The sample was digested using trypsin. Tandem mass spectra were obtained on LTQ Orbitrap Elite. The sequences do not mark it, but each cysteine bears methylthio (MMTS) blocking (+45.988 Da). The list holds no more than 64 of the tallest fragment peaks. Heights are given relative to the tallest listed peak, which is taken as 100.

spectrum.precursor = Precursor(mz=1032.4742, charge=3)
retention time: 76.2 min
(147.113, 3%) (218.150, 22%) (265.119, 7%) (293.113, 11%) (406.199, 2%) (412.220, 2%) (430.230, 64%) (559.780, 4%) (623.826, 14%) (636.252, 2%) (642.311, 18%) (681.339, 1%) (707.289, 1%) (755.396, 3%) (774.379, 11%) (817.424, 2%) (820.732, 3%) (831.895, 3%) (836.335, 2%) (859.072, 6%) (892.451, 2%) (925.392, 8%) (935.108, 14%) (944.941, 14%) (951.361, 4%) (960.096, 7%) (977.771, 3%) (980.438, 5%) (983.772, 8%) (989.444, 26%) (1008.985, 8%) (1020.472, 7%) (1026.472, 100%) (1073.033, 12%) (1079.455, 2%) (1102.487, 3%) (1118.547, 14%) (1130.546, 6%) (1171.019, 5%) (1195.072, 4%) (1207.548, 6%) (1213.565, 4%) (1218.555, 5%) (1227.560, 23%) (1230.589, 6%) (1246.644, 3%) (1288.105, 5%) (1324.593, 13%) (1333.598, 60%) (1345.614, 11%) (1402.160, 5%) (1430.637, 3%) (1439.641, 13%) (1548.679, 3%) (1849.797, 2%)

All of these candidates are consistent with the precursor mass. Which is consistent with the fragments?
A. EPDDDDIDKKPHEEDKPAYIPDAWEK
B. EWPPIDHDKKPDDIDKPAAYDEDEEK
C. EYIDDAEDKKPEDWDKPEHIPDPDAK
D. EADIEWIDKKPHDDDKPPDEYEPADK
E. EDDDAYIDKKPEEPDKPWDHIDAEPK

C fits best. b and y ions with a match: 1 for A, 7 for B, 38 for C, 3 for D and 4 for E.

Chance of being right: 0.99
Peaks accounted for: parent-H2O 3+ = 1026.472, y4 = 430.230, b22 2+ = 1333.598, b16 2+ = 989.444, b20 2+ = 1227.560, y2 = 218.150, y6 = 642.311, y10 = 1118.547, y11 2+ = 623.826, y16 2+ = 944.941, y24 3+ = 935.108, b24 2+ = 1439.641, b22-H2O 2+ = 1324.593, y18 2+ = 1073.033, y23 2+ = 1345.614, b2 = 293.113, y13 2+ = 774.379, y17 2+ = 1008.985, b15 2+ = 925.392, a2 = 265.119, b10 = 1207.548, y21 2+ = 1230.589, y19 2+ = 1130.546, b19 2+ = 1171.019, y24 2+ = 1402.160, y22 2+ = 1288.105, b16-H2O 2+ = 980.438, b20-H2O 2+ = 1218.555, y20 2+ = 1195.072, y10 2+ = 559.780, b8 = 951.361, b13 = 1548.679, y11 = 1246.644, b18 2+ = 1102.487, y7 = 755.396, y1 = 147.113, b24-H2O 2+ = 1430.637, y14 2+ = 831.895, y8 = 892.451, b5 = 636.252, y4-H2O = 412.220, b7 = 836.335, b9 = 1079.455, b3 = 406.199, b6 = 707.289, y12 2+ = 681.339